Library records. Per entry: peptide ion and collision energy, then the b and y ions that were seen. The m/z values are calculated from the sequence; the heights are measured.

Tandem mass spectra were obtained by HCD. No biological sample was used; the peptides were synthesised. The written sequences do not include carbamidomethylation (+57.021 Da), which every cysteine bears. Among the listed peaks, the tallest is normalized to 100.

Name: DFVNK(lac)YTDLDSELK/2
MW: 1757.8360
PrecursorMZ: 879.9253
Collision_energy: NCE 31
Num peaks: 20
147.1128 16 y1
260.1969 12 y2
263.1026 100 b2
362.1711 19 b3
389.2395 5 y3
410.2083 3 y7 2+
476.2140 16 b4
476.2715 22 y4
528.2377 3 b8 2+
591.2985 19 y5
642.3219 1 y10 2+
676.3301 24 b5
704.3825 18 y6
819.4094 21 y7
920.4571 52 y8
940.4411 1 b7
1083.5204 62 y9
1283.6366 19 y10
1397.6794 16 y11
1496.7479 4 y12

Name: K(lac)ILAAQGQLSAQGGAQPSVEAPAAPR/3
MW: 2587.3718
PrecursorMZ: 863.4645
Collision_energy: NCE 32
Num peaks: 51
172.1080 1 y3 2+
175.1190 8 y1
256.1530 2 y5 2+
272.1717 16 y2
314.2074 15 b2
349.2158 2 b6 2+
356.1928 1 y7 2+
377.7265 3 b7 2+
427.2915 12 b3
441.7558 6 b8 2+
449.2431 1 y9 2+
497.7694 19 y10 2+
511.2987 32 y5
541.8138 2 b10 2+
561.7988 1 y11 2+
569.3657 7 b5
582.3358 17 y6
641.3617 2 b12 2+
654.3387 2 y14 2+
669.8724 4 b13 2+
697.4243 7 b6
698.3832 3 b14 2+
711.3784 17 y7
718.3680 2 y15 2+
754.4457 4 b7
797.9310 1 b16 2+
810.4468 6 y8
853.9446 1 y18 2+
882.5043 12 b8
889.9734 1 b18 2+
897.4789 11 y9
939.5076 1 b19 2+
994.5316 100 y10
1004.0289 1 b20 2+
1082.6205 3 b10
1122.5902 8 y11
1123.5924 6 b23 2+
1153.6576 1 b11
1193.6273 3 y12
1194.6351 3 y25 2+
1250.6488 4 y13
1281.7162 2 b12
1307.6703 7 y14
1338.7375 1 b13
1395.7590 1 b14
1435.7288 3 y15
1466.7961 1 b15
1506.7660 1 y16
1593.7980 1 y17
1594.8547 4 b16
1706.8821 1 y18

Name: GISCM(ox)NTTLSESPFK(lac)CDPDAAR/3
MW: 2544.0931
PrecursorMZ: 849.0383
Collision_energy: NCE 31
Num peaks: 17
171.1128 2 b2
175.1190 48 y1
246.1561 6 y2
317.1932 12 y3
418.1755 2 b4
432.2201 5 y4
529.2729 100 y5
624.7875 1 y10 2+
644.2998 14 y6
679.2538 1 b6
951.4075 1 b16 2+
1057.4474 1 b18 2+
1150.4794 1 b20 2+
1210.5078 1 b11
1244.5431 1 y21 2+
1248.5677 1 y10
1297.5399 1 b12

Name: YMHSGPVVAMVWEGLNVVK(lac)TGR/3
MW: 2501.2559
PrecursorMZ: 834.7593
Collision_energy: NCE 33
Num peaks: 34
175.1190 15 y1
232.1404 13 y2
333.1881 27 y3
366.2242 3 y6 2+
386.6760 2 b7 2+
432.1700 10 b3
436.2102 7 b8 2+
471.7287 15 b9 2+
519.2020 6 b4
533.3042 34 y4
537.2490 6 b10 2+
576.2235 6 b5
586.7832 4 b11 2+
632.3726 58 y5
679.8228 2 b12 2+
731.4410 24 y6
744.3441 7 b13 2+
772.3447 20 b7
772.8549 2 b14 2+
845.4839 62 y7
871.4131 29 b8
942.4502 60 b9
958.5680 22 y8
1015.5895 100 y9
1073.4907 49 b10
1144.6321 47 y10
1172.5591 39 b11
1330.7114 48 y11
1358.6384 6 b12
1429.7798 8 y12
1487.6810 2 b13
1544.7025 2 b14
1560.8203 3 y13
1631.8574 2 y14

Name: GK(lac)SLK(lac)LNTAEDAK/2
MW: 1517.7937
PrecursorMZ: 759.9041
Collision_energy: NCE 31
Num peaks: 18
147.1128 23 y1
218.1499 32 y2
258.1448 100 b2
333.1768 25 y3
345.1768 69 b3
458.2609 20 b4
462.2195 13 y4
529.2980 1 b9 2+
531.2773 7 y9 2+
533.2566 21 y5
631.3353 2 y11 2+
634.3043 20 y6
658.3770 8 b5
748.3472 63 y7
861.4312 96 y8
1061.5474 59 y9
1174.6313 37 y10
1261.6635 82 y11

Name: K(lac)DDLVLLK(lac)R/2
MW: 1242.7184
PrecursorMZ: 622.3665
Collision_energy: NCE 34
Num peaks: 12
175.1190 49 y1
316.1503 44 b2
375.2350 27 y2
431.1772 92 b3
488.3191 39 y3
544.2613 16 b4
601.4032 100 y4
643.3297 5 b5
700.4716 93 y5
813.5557 38 y6
928.5826 84 y7
1043.6095 60 y8